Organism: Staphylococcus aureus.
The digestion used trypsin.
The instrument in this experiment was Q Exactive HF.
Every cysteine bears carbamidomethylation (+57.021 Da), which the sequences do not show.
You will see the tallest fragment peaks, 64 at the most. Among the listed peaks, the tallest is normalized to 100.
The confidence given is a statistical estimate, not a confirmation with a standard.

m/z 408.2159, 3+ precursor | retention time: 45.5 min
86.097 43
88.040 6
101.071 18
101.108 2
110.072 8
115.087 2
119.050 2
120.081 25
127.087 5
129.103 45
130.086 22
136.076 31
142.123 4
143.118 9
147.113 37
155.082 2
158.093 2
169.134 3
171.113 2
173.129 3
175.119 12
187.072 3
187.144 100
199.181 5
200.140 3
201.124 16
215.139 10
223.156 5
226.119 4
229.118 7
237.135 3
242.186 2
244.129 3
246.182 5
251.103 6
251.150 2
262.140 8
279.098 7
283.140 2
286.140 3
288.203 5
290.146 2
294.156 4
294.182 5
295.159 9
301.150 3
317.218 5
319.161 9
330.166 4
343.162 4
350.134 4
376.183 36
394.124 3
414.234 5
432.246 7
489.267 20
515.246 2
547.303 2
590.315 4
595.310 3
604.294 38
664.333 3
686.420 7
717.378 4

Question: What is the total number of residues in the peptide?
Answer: 11 residues.

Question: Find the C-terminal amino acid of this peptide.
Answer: Lysine (K).

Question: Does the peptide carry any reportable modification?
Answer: None to report.

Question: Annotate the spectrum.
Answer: 86.097 = L/I immonium | 88.040 = D immonium | 101.108 = K immonium | 129.103 = y1-18 | 130.086 = y1-17 | 136.076 = Y immonium | 147.113 = y1 | 242.186 = b2 | 246.182 = y2 | 286.140 = int DAV | 301.150 = int KGD | 317.218 = y3 | 350.134 = int YDA | 394.124 = int DYD | 414.234 = b4 | 432.246 = y4 | 595.310 = y5

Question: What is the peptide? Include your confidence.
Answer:
1. LKGDVDYDAVK (confidence 0.99)

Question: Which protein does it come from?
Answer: Bifunctional protein FolD (folD, Q99V34), residues 239 to 249.